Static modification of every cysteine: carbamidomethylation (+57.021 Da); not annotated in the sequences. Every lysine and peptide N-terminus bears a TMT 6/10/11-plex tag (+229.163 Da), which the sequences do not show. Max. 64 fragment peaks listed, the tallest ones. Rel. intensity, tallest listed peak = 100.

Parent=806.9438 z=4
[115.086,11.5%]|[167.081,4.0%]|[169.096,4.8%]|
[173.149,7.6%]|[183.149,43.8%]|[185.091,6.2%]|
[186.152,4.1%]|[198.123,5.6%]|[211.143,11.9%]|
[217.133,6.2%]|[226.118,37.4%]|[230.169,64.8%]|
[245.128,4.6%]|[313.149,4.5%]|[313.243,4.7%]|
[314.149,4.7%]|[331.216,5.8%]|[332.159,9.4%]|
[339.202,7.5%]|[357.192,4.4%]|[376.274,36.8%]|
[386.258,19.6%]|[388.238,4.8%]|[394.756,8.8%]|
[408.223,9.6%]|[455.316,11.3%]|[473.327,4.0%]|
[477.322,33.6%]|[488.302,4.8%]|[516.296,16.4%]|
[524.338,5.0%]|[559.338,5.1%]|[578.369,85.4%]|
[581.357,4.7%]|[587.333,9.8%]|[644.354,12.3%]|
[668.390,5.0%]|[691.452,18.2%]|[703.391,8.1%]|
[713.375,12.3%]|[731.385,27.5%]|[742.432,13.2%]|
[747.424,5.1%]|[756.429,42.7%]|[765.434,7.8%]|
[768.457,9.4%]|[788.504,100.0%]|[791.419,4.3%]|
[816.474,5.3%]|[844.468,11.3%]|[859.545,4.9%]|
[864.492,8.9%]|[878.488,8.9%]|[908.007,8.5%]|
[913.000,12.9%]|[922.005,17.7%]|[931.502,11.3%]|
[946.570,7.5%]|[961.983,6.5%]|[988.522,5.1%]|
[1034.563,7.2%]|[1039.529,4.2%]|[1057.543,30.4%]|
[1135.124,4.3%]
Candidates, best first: {"TGQAGSLSGS[Phospho]PKPFSPQLSAPITTK": "90%", "TGQAGSLSGSPKPFS[Phospho]PQLSAPITTK": "5%"}
Modifications: phosphorylation on S10
Calculated mass: 3223.7462 Da
Error: -0.0 ppm
Neutral mass: 3223.746 Da
Peak labels under the best match:
[115.086,11.5%] unassigned|[167.081,4.0%] internal SP-H2O|[169.096,4.8%] internal AP|
[173.149,7.6%] unassigned|[183.149,43.8%] internal PI-CO|[185.091,6.2%] internal SP|
[186.152,4.1%] unassigned|[198.123,5.6%] internal PQ-CO|[211.143,11.9%] internal PI|
[217.133,6.2%] internal PF-CO|[226.118,37.4%] internal PQ|[230.169,64.8%] intact tag|
[245.128,4.6%] internal PF|[313.149,4.5%] internal SPQ|[313.243,4.7%] unassigned|
[314.149,4.7%] internal PFS-H2O|[331.216,5.8%] b1|[332.159,9.4%] internal PFS|
[339.202,7.5%] internal PQL|[357.192,4.4%] unassigned|[376.274,36.8%] y1|
[386.258,19.6%] unassigned|[388.238,4.8%] b2|[394.756,8.8%] y5^2|
[408.223,9.6%] unassigned|[455.316,11.3%] internal PK|[473.327,4.0%] unassigned|
[477.322,33.6%] y2|[488.302,4.8%] a3|[516.296,16.4%] b3|
[524.338,5.0%] unassigned|[559.338,5.1%] a4|[578.369,85.4%] y3|
[581.357,4.7%] unassigned|[587.333,9.8%] b4|[644.354,12.3%] b5|
[668.390,5.0%] unassigned|[691.452,18.2%] y4|[703.391,8.1%] a6|
[713.375,12.3%] b6-H2O|[731.385,27.5%] b6|[742.432,13.2%] unassigned|
[747.424,5.1%] unassigned|[756.429,42.7%] b12-H3PO4^2|[765.434,7.8%] unassigned|
[768.457,9.4%] unassigned|[788.504,100.0%] y5|[791.419,4.3%] unassigned|
[816.474,5.3%] a7|[844.468,11.3%] b7|[859.545,4.9%] y6|
[864.492,8.9%] unassigned|[878.488,8.9%] b14-H3PO4^2|[908.007,8.5%] unassigned|
[913.000,12.9%] unassigned|[922.005,17.7%] b15-H3PO4^2|[931.502,11.3%] b8|
[946.570,7.5%] y7|[961.983,6.5%] b15-H2O^2|[988.522,5.1%] b9|
[1034.563,7.2%] b17-H3PO4^2|[1039.529,4.2%] unassigned|[1057.543,30.4%] b10-H3PO4|
[1135.124,4.3%] unassigned

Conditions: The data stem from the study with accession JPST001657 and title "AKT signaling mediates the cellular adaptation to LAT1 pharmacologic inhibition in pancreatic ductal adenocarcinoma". In terms of species, the sample is from Homo sapiens. The protein sample was treated with trypsin for digestion. MS/MS acquired on Q Exactive.